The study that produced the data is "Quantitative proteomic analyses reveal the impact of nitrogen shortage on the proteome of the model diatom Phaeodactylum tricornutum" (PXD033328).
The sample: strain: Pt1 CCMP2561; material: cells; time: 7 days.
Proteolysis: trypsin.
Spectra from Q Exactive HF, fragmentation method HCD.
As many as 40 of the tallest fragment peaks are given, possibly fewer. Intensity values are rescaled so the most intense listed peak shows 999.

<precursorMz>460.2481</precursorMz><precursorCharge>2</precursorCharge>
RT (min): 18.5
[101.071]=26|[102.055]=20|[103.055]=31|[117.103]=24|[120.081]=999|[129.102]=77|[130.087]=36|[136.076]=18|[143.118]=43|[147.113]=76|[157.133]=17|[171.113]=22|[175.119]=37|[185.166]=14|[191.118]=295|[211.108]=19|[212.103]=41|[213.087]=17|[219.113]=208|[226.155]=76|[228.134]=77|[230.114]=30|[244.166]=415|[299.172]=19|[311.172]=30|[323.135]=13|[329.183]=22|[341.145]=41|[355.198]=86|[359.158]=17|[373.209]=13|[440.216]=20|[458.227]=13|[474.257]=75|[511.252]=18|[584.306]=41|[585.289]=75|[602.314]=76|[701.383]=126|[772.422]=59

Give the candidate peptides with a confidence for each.
FAVQTEPK [firm, 99%]

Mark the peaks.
{"147.113": "y_1", "244.166": "y_2", "373.209": "y_3", "474.257": "y_4", "602.314": "y_5", "701.383": "y_6", "772.422": "y_7", "219.113": "b_2", "129.102": "y_1-H2O", "130.087": "y_1-NH3", "226.155": "y_2-H2O", "355.198": "y_3-H2O", "584.306": "y_5-H2O", "585.289": "y_5-NH3", "191.118": "a_2", "143.118": "int(AV-CO)", "171.113": "int(AV)", "212.103": "int(QT-H2O)", "228.134": "int(VQ)", "230.114": "int(QT)", "299.172": "int(AVQ)", "311.172": "int(VQT-H2O)", "329.183": "int(VQT)", "341.145": "int(QTE-H2O)", "359.158": "int(QTE)", "458.227": "int(VQTE)", "101.071": "imm(Q)", "102.055": "imm(E)", "120.081": "imm(F)"}

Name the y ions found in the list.
y1, y2, y3, y4, y5, y6 and y7.